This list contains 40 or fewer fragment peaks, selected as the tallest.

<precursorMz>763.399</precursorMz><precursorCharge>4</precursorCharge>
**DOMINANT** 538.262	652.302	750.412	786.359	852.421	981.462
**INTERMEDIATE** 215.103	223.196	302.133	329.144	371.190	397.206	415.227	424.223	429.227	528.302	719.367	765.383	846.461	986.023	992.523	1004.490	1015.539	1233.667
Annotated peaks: y3+ +NYK 424.223, y4+ +N 538.262, y5+ +N 652.302, y6+ +L 765.383, y7+ +S 852.421, y8+ +E 981.462, b2+ +VD 215.103, b3+ +S 302.133, b5+ +LL 528.302, b18++ 986.023, b4-H2O+ 397.206
Sequence: VDSLLVTDKDNKLLGMIDVESLNNNYK (fairly high)
PTMs: none | Molecular formula: C132H220N34O46S | Calculated monoisotopic mass: 3049.5642 Da | Intensity explained: 56% | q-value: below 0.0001 | Protein: Quaternary amine transport ATP-binding protein (IGS65_007385, A0AAX1K1G4) | Observed mass: 3049.567 Da

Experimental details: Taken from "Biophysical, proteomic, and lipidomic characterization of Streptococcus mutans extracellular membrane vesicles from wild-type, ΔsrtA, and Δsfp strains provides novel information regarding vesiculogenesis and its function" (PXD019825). The analysed material came from Streptococcus mutans serotype C. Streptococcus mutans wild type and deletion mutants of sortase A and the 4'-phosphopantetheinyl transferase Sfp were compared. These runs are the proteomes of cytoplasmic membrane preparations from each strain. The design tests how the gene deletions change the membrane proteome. Recorded for this sample: material: cytoplasmic membrane; medium: Terleckyj defined medium; genotype: srtA deletion. Proteolysis was carried out with trypsin. Instrument for these spectra: Q Exactive HF.